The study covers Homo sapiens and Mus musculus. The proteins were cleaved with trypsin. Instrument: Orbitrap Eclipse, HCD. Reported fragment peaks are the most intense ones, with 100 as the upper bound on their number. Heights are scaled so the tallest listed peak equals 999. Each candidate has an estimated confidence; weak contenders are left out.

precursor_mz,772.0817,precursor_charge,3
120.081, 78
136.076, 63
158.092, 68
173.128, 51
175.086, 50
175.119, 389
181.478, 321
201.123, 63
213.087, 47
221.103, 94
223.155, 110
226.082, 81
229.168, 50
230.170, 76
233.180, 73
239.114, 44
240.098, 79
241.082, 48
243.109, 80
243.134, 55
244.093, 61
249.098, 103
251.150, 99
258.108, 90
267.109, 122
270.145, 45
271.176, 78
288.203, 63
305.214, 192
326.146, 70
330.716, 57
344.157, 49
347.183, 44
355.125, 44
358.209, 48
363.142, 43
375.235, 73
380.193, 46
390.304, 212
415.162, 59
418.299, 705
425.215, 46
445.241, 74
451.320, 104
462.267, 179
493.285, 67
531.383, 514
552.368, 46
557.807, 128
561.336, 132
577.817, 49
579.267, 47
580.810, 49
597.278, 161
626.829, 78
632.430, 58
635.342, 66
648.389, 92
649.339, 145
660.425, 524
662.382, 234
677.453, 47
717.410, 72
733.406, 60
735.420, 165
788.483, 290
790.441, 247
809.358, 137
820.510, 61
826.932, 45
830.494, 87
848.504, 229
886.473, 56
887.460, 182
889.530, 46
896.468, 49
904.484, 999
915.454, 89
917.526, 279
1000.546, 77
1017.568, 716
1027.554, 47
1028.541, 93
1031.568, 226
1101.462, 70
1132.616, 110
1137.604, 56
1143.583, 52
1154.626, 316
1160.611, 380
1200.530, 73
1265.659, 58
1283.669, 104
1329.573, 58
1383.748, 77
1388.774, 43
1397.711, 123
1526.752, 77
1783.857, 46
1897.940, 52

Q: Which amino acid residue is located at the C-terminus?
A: It is arginine (R).

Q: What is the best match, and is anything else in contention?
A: [TMTpro]-ILEQENEHLNQTVSSLR (0.99)

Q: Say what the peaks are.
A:
y8: 904.484
y9: 1017.568
b1: 418.299
b3: 660.425
b2: 531.383
y1: 175.119
b7: 1160.611
y10: 1154.626
b4: 788.483
b5: 917.526
y7: 790.441
y6: 662.382
b6: 1031.568
a1: 390.304
cleaved tag: 305.214
y8-17: 887.460
y4: 462.267
b8^2+: 649.339
y5: 561.336
y12: 1397.711
EH internal: 267.109
HL-28 internal: 223.155
a7: 1132.616
y11: 1283.669
EH-18 internal: 249.098
HL internal: 251.150
EQ internal: 258.108
EN-18 internal: 226.082
NQ internal: 243.109
EQ-18 internal: 240.098
y2-17: 271.176
y9-17: 1000.546
y13: 1526.752
y4-17: 445.241
y3: 375.235
NQT-18 internal: 326.146
y1-17: 158.092
y2: 288.203
TV internal: 201.123
EN internal: 244.093
y11-18: 1265.659
a3: 632.430
y10-17: 1137.604
y8-18: 886.473
LE internal: 243.134
b7-17: 1143.583
TV-28 internal: 173.128
y10^2+: 577.817
NQT internal: 344.157
y3-17: 358.209
a5: 889.530
EHL internal: 380.193
y15: 1783.857
b11^2+: 826.932
EH-28 internal: 239.114

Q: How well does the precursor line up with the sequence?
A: The mass error is -0.7 ppm, as the calculated m/z is 772.0823.

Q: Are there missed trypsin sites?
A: Missed sites: 0.